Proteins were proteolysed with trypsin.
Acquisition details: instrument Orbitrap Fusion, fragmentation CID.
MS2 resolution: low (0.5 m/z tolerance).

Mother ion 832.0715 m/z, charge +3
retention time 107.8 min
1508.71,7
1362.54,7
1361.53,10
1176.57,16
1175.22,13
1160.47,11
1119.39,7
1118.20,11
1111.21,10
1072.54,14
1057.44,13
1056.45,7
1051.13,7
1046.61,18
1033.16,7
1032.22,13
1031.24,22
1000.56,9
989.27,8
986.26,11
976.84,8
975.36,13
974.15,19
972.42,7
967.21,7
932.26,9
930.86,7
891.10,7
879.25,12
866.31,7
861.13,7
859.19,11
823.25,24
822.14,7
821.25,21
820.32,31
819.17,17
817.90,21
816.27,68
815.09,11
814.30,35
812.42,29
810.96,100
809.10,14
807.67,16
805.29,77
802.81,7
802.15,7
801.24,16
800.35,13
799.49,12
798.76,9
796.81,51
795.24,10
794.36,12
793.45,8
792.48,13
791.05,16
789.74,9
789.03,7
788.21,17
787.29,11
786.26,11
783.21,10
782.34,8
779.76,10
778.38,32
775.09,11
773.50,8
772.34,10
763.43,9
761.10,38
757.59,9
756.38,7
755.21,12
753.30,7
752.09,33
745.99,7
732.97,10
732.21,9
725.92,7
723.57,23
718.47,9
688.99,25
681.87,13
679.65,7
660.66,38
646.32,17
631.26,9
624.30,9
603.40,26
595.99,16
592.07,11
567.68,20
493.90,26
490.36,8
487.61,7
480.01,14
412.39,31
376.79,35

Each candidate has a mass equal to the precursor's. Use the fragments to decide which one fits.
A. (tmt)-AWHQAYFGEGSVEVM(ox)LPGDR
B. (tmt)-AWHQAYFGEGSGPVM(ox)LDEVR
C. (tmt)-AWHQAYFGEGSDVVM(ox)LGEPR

B: (tmt)-AWHQAYFGEGSGPVM(ox)LDEVR. The counts of b and y ions that match are 22 for A, 30 for B and 23 for C.

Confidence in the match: confident, 99%
What each peak is:
376.79 → b_4++
412.39 → b_5++
487.61 → y_8++
595.99 → a_3+ or b_8++
624.30 → b_3+
631.26 → y_5+
660.66 → b_9++
679.65 → b_10-H2O++
688.99 → b_10++
752.09 → b_4+
761.10 → b_12++
778.38 → y_6+
800.35 → b_13-H2O++
805.29 → b_5-H2O+
809.10 → b_13++
823.25 → b_5+
859.19 → y_7-H2O+ or b_14++
932.26 → b_15++
974.15 → y_8+
986.26 → b_6+
1031.24 → y_9+
1032.22 → y_9+ M+1
1046.61 → b_17++
1111.21 → b_18++
1118.20 → y_10+
1119.39 → y_10+ M+1
1160.47 → b_19++
1175.22 → y_11+
1361.53 → y_13+
1362.54 → y_13+ M+1
1508.71 → y_14+